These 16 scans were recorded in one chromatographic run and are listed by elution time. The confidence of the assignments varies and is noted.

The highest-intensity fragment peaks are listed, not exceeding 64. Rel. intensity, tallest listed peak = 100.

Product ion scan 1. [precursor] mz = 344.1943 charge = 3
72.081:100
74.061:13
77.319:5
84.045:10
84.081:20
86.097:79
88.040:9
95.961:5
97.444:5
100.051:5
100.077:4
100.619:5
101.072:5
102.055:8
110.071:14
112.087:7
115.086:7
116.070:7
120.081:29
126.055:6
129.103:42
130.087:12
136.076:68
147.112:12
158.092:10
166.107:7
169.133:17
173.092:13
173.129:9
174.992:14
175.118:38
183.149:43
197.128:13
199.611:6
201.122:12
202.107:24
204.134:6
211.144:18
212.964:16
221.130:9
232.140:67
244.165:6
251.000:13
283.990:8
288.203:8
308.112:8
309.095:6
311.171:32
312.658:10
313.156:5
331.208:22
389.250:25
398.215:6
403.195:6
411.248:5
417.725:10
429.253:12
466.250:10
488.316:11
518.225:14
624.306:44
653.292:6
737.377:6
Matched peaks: 147.112 [y1 +K] | 74.061 [y1^2] | 204.134 [y2 +G] | 398.215 [y4 +HG] | 199.611 [y4^2] | 624.306 [y6 +PE] | 312.658 [y6^2] | 417.725 [y8^2 +PL] | 466.250 [y9^2 +P] | 311.171 [y9^3] | 197.128 [b2 +VP] | 129.103 [y1-18] | 130.087 [y1-17] | 389.250 [b4-18] | 169.133 [a2] | 72.081 [imm(V)] | 84.045 [imm(E-18)] | 84.081 [imm(K-17)] | 86.097 [imm(L/I)] | 102.055 [imm(E)] | 110.071 [imm(H)]
Proposed peptide: VPPLPEHGGK
Assignment confidence: high
Alternative assignments: none in contention
Chemical formula: C47H75N13O13
Theoretical neutral mass: 1029.5607 Da
Error: +0.3 ppm
Explained intensity: 46%
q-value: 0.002
Residues whose order the peaks leave open: P3-L4, P5-E6, H7-G8

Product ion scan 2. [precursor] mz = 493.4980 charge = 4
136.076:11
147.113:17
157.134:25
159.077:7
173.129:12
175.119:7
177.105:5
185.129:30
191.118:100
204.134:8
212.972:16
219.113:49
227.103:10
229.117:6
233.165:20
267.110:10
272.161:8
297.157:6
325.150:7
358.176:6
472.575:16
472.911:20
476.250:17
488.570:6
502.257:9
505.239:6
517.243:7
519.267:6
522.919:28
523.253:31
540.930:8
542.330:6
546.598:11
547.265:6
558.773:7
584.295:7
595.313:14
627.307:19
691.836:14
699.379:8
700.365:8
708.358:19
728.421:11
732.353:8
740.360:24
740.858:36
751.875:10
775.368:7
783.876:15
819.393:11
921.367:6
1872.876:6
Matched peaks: 147.113 [y1 +K] | 204.134 [y2 +G] | 699.379 [y7] | 627.307 [y11^2] | 691.836 [y12^2 +E] | 740.360 [y13^2 +P] | 783.876 [y14^2 +S] | 522.919 [y14^3] | 819.393 [y15^2 +A] | 546.598 [y15^3] | 584.295 [y16^3 +L] | 219.113 [b2 +AF] | 358.176 [y4-17] | 595.313 [y11-64^2] | 708.358 [y13-64^2] | 751.875 [y14-64^2] | 775.368 [y14-17^2] | 732.353 [b13-17^2] | 191.118 [a2] | 157.134 [internal LA-28] | 159.077 [internal AS] | 185.129 [internal LA] | 227.103 [internal PE] | 267.110 [internal EH] | 272.161 [internal LAS] | 523.253 [y14^3 M+1] | 740.858 [y13^2 M+1]
Proposed peptide: AFLASPEHM[Oxidation]NRPINGNGK picked at isotope +2
Assignment confidence: high
Alternative assignments: none in contention
Chemical formula: C84H133N27O26S
Theoretical neutral mass: 1967.9636 Da
Explained intensity: 70%
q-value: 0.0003
Residues whose order the peaks leave open: A1-F2, H8-R11, P12-N16

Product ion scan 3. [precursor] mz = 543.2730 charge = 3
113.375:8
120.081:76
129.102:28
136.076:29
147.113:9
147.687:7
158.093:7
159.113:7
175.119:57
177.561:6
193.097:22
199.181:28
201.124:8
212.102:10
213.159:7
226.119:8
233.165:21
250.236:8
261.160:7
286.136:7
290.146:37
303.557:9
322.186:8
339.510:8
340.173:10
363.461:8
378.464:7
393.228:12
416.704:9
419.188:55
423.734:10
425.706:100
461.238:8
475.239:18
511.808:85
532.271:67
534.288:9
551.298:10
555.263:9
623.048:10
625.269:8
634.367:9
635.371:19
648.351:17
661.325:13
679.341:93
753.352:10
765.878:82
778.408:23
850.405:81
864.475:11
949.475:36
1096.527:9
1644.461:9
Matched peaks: 175.119 [y1 +R] | 322.186 [y2 +F] | 226.119 [y3^2 +E] | 679.341 [y5 +VE] | 340.173 [y5^2] | 850.405 [y7 +GN] | 425.706 [y7^2] | 778.408 [b7] | 949.475 [b9 +GN] | 475.239 [b9^2] | 158.093 [y1-17] | 661.325 [y5-18] | 416.704 [y7-18^2] | 213.159 [internal VI] | 120.081 [imm(F)]
Proposed peptide: IEDHVIAGNVEEFR
Assignment confidence: medium
Alternative assignments: none in contention

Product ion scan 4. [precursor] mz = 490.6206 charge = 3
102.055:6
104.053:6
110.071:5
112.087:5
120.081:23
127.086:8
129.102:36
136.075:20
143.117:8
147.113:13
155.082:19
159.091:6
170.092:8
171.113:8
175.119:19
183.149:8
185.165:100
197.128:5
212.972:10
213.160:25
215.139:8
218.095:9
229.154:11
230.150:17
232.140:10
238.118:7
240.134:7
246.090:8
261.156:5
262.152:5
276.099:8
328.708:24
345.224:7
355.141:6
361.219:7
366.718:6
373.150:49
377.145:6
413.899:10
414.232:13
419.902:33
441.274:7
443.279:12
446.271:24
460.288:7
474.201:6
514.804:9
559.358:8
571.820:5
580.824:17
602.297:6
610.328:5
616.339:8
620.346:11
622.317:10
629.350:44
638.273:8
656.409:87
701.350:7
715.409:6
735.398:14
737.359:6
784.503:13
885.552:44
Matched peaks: 175.119 [y1 +R] | 232.140 [y2 +G] | 345.224 [y3 +I] | 446.271 [y4 +T] | 559.358 [y5 +I] | 656.409 [y6 +P] | 328.708 [y6^2] | 784.503 [y7 +K] | 885.552 [y8 +T] | 443.279 [y8^2] | 580.824 [y10^2 +GW[Dioxidation]] | 629.350 [y11^2 +P] | 419.902 [y11^3] | 213.160 [b2 +LV] | 571.820 [y10-18^2] | 620.346 [y11-18^2] | 185.165 [a2] | 127.086 [internal PG-28] | 143.117 [internal IG-28] | 155.082 [internal PG] | 171.113 [internal IG] | 197.128 [internal VP] | 215.139 [internal IT] | 230.150 [internal TK] | 276.099 [internal GW[Dioxidation]] | 373.150 [internal PGW[Dioxidation]] | 377.145 [internal GW[Dioxidation]T] | 474.201 [internal PGW[Dioxidation]T] | 602.297 [internal PGW[Dioxidation]TK] | 112.087 [imm(R-17)] | 159.091 [imm(W)]
Proposed peptide: LVPGW[Dioxidation]TKPITIGR
Assignment confidence: fairly high
Alternative assignments: none in contention
Chemical formula: C68H112N18O18
Theoretical neutral mass: 1468.8402 Da
Error: -0.2 ppm
Explained intensity: 67%
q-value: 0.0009
Residues whose order the peaks leave open: L1-V2, G4-W5

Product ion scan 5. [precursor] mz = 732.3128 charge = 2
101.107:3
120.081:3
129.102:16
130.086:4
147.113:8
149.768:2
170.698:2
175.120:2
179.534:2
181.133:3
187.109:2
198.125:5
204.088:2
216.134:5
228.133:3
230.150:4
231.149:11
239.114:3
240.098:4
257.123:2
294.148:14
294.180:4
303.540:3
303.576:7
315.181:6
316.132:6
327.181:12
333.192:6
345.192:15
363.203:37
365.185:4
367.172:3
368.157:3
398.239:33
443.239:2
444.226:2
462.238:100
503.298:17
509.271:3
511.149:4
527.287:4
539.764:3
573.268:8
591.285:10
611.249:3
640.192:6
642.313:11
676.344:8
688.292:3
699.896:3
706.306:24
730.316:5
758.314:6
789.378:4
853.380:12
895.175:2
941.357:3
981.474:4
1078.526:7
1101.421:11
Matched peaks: 147.113 [y1 +K] | 294.148 [y2 +M[Oxidation]] | 365.185 [y3 +A] | 462.238 [y4 +P] | 591.285 [y5 +E] | 706.306 [y6 +D] | 853.380 [y7 +F] | 1101.421 [y9 +PC[Trioxidation]] | 216.134 [b2 +KS] | 363.203 [b3 +F] | 611.249 [b5 +PC[Trioxidation]] | 758.314 [b6 +F] | 129.102 [y1-18] | 130.086 [y1-17] | 230.150 [y2-64] | 398.239 [y4-64] | 444.226 [y4-18] | 573.268 [y5-18] | 642.313 [y6-64] | 688.292 [y6-18] | 789.378 [y7-64] | 198.125 [b2-18] | 345.192 [b3-18] | 101.107 [a1] | 316.132 [internal PAM[Oxidation]] | 511.149 [internal PC[Trioxidation]FD] | 640.192 [internal PC[Trioxidation]FDE] | 120.081 [imm(F)]
Proposed peptide: KSFPC[Trioxidation]FDEPAM[Oxidation]K
Assignment confidence: fairly high
Alternative assignments: none in contention
Chemical formula: C63H94N14O22S2
Theoretical neutral mass: 1462.6109 Da
Error: +0.1 ppm
Explained intensity: 72%
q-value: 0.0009
Residues whose order the peaks leave open: K1-S2, P4-C5

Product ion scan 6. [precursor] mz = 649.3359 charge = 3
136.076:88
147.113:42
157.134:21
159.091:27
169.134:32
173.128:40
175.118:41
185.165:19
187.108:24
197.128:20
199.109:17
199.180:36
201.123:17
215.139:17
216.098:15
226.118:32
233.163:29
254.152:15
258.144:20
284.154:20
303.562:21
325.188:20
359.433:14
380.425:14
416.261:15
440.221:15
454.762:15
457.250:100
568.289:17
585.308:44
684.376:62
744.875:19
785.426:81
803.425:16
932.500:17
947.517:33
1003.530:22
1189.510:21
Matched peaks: 175.118 [y1 +R] | 457.250 [y4 +PQG] | 585.308 [y5 +Q] | 684.376 [y6 +V] | 785.426 [y7 +T] | 932.500 [y8 +F] | 1003.530 [y9 +A] | 187.108 [b2 +VS] | 440.221 [y4-17] | 169.134 [internal PV-28] | 173.128 [internal TV-28] | 197.128 [internal PV] | 201.123 [internal TV] | 226.118 [internal QP] | 325.188 [internal VQP] | 159.091 [imm(W)]
Proposed peptide: VSTGWSPVGAAFTVQPQGR picked at isotope +1
Assignment confidence: fairly high
Alternative assignments: none in contention
Chemical formula: C87H133N25O26
Theoretical neutral mass: 1943.9854 Da
Explained intensity: 53%
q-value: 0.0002
Residues whose order the peaks leave open: V1-S2, T3-A10, P16-G18

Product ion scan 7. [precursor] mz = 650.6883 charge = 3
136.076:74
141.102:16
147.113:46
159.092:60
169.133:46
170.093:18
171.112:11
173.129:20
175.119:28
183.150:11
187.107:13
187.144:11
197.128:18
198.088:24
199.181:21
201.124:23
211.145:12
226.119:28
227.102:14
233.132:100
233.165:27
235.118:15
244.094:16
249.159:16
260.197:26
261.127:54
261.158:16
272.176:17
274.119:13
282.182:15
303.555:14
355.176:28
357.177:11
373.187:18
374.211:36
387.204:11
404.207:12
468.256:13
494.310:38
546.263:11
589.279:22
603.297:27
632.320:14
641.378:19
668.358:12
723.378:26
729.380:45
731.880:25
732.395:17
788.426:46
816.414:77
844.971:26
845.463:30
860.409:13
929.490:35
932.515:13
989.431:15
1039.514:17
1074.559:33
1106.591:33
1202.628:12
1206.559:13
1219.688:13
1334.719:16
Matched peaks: 147.113 [y1 +K] | 260.197 [y2 +L] | 494.310 [y4 +PH] | 641.378 [y5 +F] | 1106.591 [y9] | 1219.688 [y10 +L] | 1334.719 [y11 +D] | 731.880 [y12^2 +Q] | 788.426 [y13^2 +L] | 844.971 [y14^2 +L] | 261.127 [b2 +M[Oxidation]L] | 374.211 [b3 +L] | 723.378 [y12-17^2] | 197.128 [b2-64] | 233.132 [a2] | 357.177 [internal LQD] | 136.076 [imm(Y)]
Proposed peptide: M[Oxidation]LLLQDLSSYKFPHLK picked at isotope +1
Assignment confidence: high
Alternative assignments: none in contention
Chemical formula: C91H145N21O24S
Theoretical neutral mass: 1948.0492 Da
Explained intensity: 38%
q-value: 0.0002
Residues whose order the peaks leave open: M1-L2, S8-K11, P13-H14

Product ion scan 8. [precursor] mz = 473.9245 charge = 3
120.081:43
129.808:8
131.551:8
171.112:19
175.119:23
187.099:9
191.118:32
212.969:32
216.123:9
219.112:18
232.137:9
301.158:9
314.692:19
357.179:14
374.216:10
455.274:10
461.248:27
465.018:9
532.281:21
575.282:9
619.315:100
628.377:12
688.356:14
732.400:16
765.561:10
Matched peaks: 175.119 [y1 +R] | 374.216 [y3 +QA] | 461.248 [y4 +S] | 532.281 [y5 +A] | 619.315 [y6 +S] | 732.400 [y7 +L] | 219.112 [b2 +AF] | 575.282 [b5 +LQN[Deamidated]] | 688.356 [b6 +L] | 301.158 [y6-18^2] | 191.118 [a2] | 357.179 [internal LQN[Deamidated]] | 120.081 [imm(F)]
Proposed peptide: AFLQN[Deamidated]LLSASQAR
Assignment confidence: low
Alternative assignments: AFLQ[Deamidated]NLLSASQAR - very low

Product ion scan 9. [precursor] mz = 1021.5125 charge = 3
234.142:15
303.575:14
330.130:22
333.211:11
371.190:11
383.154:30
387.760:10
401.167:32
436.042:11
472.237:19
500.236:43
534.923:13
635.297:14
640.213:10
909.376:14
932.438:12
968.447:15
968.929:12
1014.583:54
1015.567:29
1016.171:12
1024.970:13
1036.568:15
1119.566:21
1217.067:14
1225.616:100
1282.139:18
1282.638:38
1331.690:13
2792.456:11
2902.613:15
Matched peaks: 234.142 [y2 +SK] | 333.211 [y3 +V] | 1014.583 [y10] | 1225.616 [y23^2] | 1282.139 [y24^2 +I] | 1331.690 [y25^2 +V] | 330.130 [b3 +EAE] | 401.167 [b4 +A] | 500.236 [b5 +V] | 968.447 [b18^2] | 1024.970 [b19^2 +L] | 1217.067 [y23-17^2] | 383.154 [b4-18] | 472.237 [a5] | 371.190 [internal AEAV] | 1282.638 [y24^2 M+1]
Proposed peptide: EAEAVIPDHC[Propionamide]VFASNTSALPIGEIATVSK plus a sodium ion in place of a proton (+21.982 Da), site not determined
Assignment confidence: low
Alternative assignments: none in contention

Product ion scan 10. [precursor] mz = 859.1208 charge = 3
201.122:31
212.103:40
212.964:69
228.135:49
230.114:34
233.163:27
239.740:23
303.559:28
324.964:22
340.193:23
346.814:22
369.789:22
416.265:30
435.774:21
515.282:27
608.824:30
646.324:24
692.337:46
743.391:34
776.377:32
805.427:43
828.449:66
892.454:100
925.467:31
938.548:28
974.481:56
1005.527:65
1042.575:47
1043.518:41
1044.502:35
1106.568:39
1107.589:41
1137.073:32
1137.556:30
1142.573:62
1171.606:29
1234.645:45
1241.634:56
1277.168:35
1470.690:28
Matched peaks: 416.265 [y3 +QLR] | 692.337 [y5 +M[Oxidation]E] | 805.427 [y6 +L] | 892.454 [y7 +S] | 1005.527 [y8 +L] | 1106.568 [y9 +T] | 1234.645 [y10 +Q] | 515.282 [b5] | 743.391 [b7 +VE] | 1043.518 [b10 +NGE] | 1142.573 [b11 +V] | 1241.634 [b12 +V] | 608.824 [y10-18^2] | 201.122 [internal LS] | 212.103 [internal QT-18] | 228.135 [internal VQ] | 230.114 [internal QT]
Proposed peptide: TAKDVVENGEVVVQTLSLM[Oxidation]EQLR picked at isotope +1
Assignment confidence: high
Alternative assignments: none in contention
Chemical formula: C109H188N30O39S
Theoretical neutral mass: 2573.3371 Da
Explained intensity: 50%
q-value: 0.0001
Residues whose order the peaks leave open: T1-V5, V6-E7, N8-E10, M19-E20, Q21-R23

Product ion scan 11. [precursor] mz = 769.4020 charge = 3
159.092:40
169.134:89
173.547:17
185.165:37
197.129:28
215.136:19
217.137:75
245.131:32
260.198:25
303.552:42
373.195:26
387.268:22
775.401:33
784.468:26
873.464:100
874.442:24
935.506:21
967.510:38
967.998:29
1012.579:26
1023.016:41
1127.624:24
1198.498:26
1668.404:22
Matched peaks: 260.198 [y2 +LK] | 784.468 [y6] | 1012.579 [y8 +DL] | 1127.624 [y9 +N[Deamidated]] | 775.401 [y13^2] | 873.464 [y15^2 +PV] | 967.510 [y17^2 +ST] | 245.131 [b2 +LM] | 373.195 [b3 +Q] | 1023.016 [y18-17^2] | 217.137 [a2] | 169.134 [internal PV-28] | 197.129 [internal PV] | 159.092 [imm(W)]
Proposed peptide: LMQSTPVIDGHN[Deamidated]DLPWQLLK
Assignment confidence: fairly high
Alternative assignments: none in contention
Chemical formula: C104H164N26O31S
Theoretical neutral mass: 2305.1777 Da
Error: +2.8 ppm
Explained intensity: 70%
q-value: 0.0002
Residues whose order the peaks leave open: L1-M2, S4-T5, P6-V7, I8-H11, D13-L14, P15-L18, L19-K20

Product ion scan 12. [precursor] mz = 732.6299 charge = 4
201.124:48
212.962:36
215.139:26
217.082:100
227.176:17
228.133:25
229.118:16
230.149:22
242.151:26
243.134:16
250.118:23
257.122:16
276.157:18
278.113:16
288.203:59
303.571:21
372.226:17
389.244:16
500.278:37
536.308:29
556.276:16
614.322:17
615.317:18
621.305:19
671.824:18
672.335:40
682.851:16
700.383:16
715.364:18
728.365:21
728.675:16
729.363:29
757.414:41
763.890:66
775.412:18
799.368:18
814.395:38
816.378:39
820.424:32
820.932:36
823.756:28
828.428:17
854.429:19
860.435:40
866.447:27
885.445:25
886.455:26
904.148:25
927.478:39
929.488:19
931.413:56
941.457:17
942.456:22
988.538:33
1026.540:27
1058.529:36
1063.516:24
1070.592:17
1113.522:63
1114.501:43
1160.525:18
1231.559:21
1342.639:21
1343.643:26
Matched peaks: 276.157 [y2 +EK] | 389.244 [y3 +L] | 536.308 [y4 +F] | 941.457 [y7 +EFE] | 1113.522 [y9 +GD] | 621.305 [y10^2 +K] | 1342.639 [y11 +T] | 671.824 [y11^2] | 728.365 [y12^2 +L] | 763.890 [y13^2 +A] | 820.424 [y14^2 +L] | 1063.516 [y18^2] | 217.082 [b2 +SE] | 929.488 [b8] | 1058.529 [b9 +E] | 700.383 [b12^2 +VEL] | 820.932 [y14^2 M+1] | 942.456 [y7 M+1] | 1343.643 [y11 M+1]
Proposed peptide: SEIQTLKEEVELALTKGDEFEFLEK picked at isotope +2
Assignment confidence: high
Alternative assignments: none in contention
Chemical formula: C131H209N29O46
Theoretical neutral mass: 2924.4907 Da
Explained intensity: 33%
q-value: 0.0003
Residues whose order the peaks leave open: S1-E2, I3-K7, V10-E11, G17-D18, E19-E21, E24-K25

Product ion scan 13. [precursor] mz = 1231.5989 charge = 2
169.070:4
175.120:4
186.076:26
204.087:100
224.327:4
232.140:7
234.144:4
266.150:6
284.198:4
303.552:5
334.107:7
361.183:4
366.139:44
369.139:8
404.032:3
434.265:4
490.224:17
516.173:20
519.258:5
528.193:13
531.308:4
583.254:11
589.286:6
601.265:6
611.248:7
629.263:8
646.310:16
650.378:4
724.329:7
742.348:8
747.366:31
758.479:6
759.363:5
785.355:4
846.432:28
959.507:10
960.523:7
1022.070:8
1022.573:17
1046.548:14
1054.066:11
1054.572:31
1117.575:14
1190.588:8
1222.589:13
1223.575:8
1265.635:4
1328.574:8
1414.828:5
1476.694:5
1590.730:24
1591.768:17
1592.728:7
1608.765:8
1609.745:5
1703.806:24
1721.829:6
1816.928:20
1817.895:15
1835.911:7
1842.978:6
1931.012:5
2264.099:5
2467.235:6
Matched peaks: 175.120 [y1 +R] | 232.140 [y2 +G] | 361.183 [y3 +E] | 490.224 [y4 +E] | 589.286 [y5 +V] | 646.310 [y6 +G] | 747.366 [y7 +T] | 846.432 [y8 +V] | 959.507 [y9 +I] | 1046.548 [y10 +S] | 1117.575 [y11 +A] | 1590.730 [y15] | 1703.806 [y16 +L] | 1816.928 [y17 +L] | 759.363 [b7] | 1476.694 [y14-17] | 369.139 [b4-17] | 516.173 [b5-17] | 629.263 [b6-17] | 742.348 [b7-17] | 1328.574 [b12-17] | 1222.589 [prec-18^2] | 334.107 [internal ADM[Oxidation]]
Proposed peptide: QAADM[Oxidation]ILLD[Dehydrated]DNFASIVTGVEEGR
Assignment confidence: medium
Alternative assignments: QAADM[Oxidation]ILLDD[Dehydrated]NFASIVTGVEEGR - very low

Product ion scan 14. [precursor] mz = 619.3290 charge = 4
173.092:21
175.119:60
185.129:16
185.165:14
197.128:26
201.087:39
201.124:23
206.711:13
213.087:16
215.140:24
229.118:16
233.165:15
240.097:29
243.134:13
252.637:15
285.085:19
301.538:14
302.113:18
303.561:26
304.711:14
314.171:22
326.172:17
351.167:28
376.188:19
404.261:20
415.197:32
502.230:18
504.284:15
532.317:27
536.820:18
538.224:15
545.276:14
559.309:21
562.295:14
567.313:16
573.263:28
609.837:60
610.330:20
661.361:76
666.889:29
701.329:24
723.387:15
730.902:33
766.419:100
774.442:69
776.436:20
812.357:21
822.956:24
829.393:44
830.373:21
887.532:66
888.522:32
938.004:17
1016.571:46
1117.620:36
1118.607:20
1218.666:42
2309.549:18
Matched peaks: 175.119 [y1 +R] | 404.261 [y3 +TK] | 532.317 [y4 +Q] | 661.361 [y5 +E] | 774.442 [y6 +I] | 887.532 [y7 +L] | 1016.571 [y8 +E] | 1117.620 [y9 +T] | 559.309 [y9^2] | 1218.666 [y10 +T] | 609.837 [y10^2] | 730.902 [y12^2 +EL] | 766.419 [y13^2 +A] | 822.956 [y14^2 +I] | 302.113 [b2 +WD] | 415.197 [b3 +L] | 502.230 [b4 +S] | 573.263 [b5 +A] | 701.329 [b6 +Q] | 812.357 [b7-17] | 173.092 [internal AE-28] | 185.129 [internal IA] | 197.128 [internal LT-18] | 201.087 [internal AE] | 201.124 [internal LS] | 215.140 [internal LT] | 229.118 [internal DL] | 243.134 [internal EL] | 314.171 [internal IAE]
Proposed peptide: WDLSAQQIAELTTELIEQTKR picked at isotope +1
Assignment confidence: high
Alternative assignments: none in contention
Chemical formula: C108H177N29O37
Theoretical neutral mass: 2472.2860 Da
Explained intensity: 64%
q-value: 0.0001
Residues whose order the peaks leave open: W1-D2, E10-L11, T19-K20

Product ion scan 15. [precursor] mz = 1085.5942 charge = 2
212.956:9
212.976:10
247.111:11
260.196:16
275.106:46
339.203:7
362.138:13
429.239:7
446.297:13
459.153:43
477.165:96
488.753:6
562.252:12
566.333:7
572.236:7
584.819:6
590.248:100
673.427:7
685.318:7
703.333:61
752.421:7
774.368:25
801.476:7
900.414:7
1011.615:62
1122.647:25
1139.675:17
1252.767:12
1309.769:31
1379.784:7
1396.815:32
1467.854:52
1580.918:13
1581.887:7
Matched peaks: 260.196 [y2 +LK] | 446.297 [y4 +SV] | 673.427 [y6 +NL] | 801.476 [y7 +Q] | 1011.615 [y9 +PL] | 1139.675 [y10 +Q] | 1252.767 [y11 +I] | 1309.769 [y12 +G] | 1396.815 [y13 +S] | 1467.854 [y14 +A] | 1580.918 [y15 +I] | 275.106 [b2 +[Formyl]-M[Oxidation]V] | 362.138 [b3 +S] | 477.165 [b4 +D] | 590.248 [b5 +L] | 703.333 [b6 +I] | 774.368 [b7 +A] | 1122.647 [y10-17] | 1379.784 [y13-17] | 459.153 [b4-18] | 572.236 [b5-18] | 685.318 [b6-18] | 900.414 [b9-18] | 247.111 [a2] | 562.252 [a5] | 339.203 [internal IQP] | 566.333 [internal PLQNL]
Proposed peptide: [Formyl]-M[Oxidation]VSDLIASGIQPLQNLSVLK
Assignment confidence: fairly high
Alternative assignments: none in contention
Chemical formula: C95H164N24O31S
Theoretical neutral mass: 2169.1715 Da
Error: +1.1 ppm
Explained intensity: 93%
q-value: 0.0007
Residues whose order the peaks leave open: M1-V2, P12-L13, N15-L16, S17-V18, L19-K20

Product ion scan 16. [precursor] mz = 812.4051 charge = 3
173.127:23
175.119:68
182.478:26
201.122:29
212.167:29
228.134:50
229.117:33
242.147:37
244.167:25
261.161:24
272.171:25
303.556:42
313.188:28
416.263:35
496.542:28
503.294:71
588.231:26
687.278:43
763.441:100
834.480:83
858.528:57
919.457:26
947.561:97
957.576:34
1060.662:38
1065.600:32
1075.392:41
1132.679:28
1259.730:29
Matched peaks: 175.119 [y1 +R] | 416.263 [y3 +LQ] | 503.294 [y4 +S] | 763.441 [y6 +FL] | 834.480 [y7 +A] | 947.561 [y8 +L] | 1060.662 [y9 +I] | 1259.730 [y11 +QA] | 1075.392 [b10] | 173.127 [internal LS-28] | 201.122 [internal LS] | 228.134 [internal VQ] | 229.117 [internal EV] | 261.161 [internal FL] | 313.188 [internal QAI]
Proposed peptide: TM[Oxidation]ADSSYSSEVQAILAFLSLQR picked at isotope +2
Assignment confidence: fairly high
Alternative assignments: none in contention
Chemical formula: C105H169N27O37S
Theoretical neutral mass: 2432.1893 Da
Explained intensity: 62%
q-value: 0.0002
Residues whose order the peaks leave open: T1-E10, Q12-A13, F17-L18, L20-Q21

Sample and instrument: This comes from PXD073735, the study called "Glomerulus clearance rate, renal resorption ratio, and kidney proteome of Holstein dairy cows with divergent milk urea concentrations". Sample from Bos taurus. The sample: strain: German Holstein; material: kidney cortex and medulla; medium: total mixed ration, 15% crude protein. Enzyme: trypsin. The instrument in this experiment was Q Exactive HF.